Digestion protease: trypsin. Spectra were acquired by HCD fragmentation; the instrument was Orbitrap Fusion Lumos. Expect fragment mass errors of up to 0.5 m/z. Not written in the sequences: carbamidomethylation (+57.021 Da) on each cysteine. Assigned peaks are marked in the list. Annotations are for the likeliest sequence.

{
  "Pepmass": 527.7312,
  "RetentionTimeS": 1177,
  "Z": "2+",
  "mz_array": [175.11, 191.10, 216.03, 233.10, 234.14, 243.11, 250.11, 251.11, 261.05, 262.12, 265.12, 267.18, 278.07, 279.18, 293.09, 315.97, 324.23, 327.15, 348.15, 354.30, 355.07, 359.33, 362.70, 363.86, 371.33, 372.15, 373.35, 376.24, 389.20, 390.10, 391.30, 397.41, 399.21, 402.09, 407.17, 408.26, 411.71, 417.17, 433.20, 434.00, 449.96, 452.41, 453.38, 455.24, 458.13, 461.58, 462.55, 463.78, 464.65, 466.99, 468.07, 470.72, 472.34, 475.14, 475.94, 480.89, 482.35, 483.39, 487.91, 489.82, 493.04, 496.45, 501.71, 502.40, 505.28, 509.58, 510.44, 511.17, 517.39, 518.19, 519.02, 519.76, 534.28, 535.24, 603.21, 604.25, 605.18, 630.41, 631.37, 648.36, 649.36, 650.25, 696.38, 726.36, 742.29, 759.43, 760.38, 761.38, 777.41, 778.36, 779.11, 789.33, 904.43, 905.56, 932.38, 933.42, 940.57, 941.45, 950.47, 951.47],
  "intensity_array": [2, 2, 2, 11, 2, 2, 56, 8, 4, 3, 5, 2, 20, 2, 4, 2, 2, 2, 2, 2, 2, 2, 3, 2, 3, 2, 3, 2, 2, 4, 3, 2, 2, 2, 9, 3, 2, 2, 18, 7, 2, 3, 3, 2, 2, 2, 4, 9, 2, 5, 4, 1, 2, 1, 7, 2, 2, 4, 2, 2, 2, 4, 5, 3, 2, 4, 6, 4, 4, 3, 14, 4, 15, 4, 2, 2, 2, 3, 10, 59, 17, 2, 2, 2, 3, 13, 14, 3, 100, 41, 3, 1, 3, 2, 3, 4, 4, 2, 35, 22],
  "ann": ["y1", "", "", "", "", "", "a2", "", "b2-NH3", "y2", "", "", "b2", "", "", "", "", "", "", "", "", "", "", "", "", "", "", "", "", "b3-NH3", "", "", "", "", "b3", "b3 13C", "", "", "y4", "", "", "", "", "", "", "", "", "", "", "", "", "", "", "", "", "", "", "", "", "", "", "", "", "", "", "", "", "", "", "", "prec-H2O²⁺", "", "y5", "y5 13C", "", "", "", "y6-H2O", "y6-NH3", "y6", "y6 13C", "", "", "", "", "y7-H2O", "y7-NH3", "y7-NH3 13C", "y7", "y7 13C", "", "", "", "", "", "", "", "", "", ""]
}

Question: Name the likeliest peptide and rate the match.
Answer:
1. NYENTGNSR - very strong